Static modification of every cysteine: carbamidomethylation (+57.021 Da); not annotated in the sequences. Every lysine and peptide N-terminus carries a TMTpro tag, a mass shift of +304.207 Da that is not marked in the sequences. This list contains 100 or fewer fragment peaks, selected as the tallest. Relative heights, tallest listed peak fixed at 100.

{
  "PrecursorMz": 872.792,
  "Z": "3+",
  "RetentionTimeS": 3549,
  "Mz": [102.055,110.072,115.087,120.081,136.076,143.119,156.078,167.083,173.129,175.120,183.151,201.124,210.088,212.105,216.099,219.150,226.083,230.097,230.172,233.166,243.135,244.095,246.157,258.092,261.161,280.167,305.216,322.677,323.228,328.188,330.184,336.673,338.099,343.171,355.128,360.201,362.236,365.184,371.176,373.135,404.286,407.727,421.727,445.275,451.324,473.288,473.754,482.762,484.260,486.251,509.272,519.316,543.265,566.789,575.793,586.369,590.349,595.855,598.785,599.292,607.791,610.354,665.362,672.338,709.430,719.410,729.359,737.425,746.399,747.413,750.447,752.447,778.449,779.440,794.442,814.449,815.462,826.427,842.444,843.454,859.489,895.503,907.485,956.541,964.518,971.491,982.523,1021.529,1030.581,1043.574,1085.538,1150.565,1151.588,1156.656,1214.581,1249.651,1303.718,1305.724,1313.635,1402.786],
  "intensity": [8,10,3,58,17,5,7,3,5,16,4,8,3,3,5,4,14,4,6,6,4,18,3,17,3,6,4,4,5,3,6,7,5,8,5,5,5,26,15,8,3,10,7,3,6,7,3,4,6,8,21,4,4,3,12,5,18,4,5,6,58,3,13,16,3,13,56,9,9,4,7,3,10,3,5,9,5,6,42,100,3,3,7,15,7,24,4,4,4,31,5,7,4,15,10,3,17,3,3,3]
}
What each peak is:
102.055: immonium E
120.081: immonium F
136.076: immonium Y
173.129: int(LS-CO)
175.120: y1
201.124: int(LS)
216.099: int(EN-CO)
226.083: int(EN-H2O)
230.097: int(PC-CO)
233.166: int(FL-CO)
243.135: int(IE)
244.095: int(EN)
246.157: y2
258.092: int(PC)
261.161: int(FL)
305.216: tag ion
343.171: y3-NH3
355.128: int(ENE-H2O)
360.201: y3
362.236: b1
371.176: int(LPC)
373.135: int(ENE)
445.275: b2-CH4SO
473.288: y4
484.260: int(LPCI)
509.272: b2
586.369: y5
665.362: b4-CH4SO
672.338: b3
729.359: b4
746.399: y6
778.449: b5-CH4SO
814.449: y14-H2O²⁺
826.427: y7-NH3
842.444: b5
843.454: y7
907.485: b6-CH4SO
956.541: y8
964.518: y17-NH3²⁺
971.491: b6
1021.529: b7-CH4SO
1043.574: y9
1085.538: b7
1156.656: y10
1214.581: b8
1249.651: b9-CH4SO
1303.718: y11
1313.635: b9
1402.786: y12
Putative peptide: GM[Oxidation]YGIENEVFLSLPCILNAR
Estimated confidence: 99%
Calculated monoisotopic mass: 2615.3412 Da
Share of listed intensity explained: 66%
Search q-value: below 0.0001
Protein's organism: Mus musculus
Order not shown by the fragments: none

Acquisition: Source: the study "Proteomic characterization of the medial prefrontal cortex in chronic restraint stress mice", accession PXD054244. The sample originates from Mus musculus. The sample: material: medial prefrontal cortex. The digestion used trypsin. The mass spectrometer used for acquisition was Orbitrap Fusion Lumos.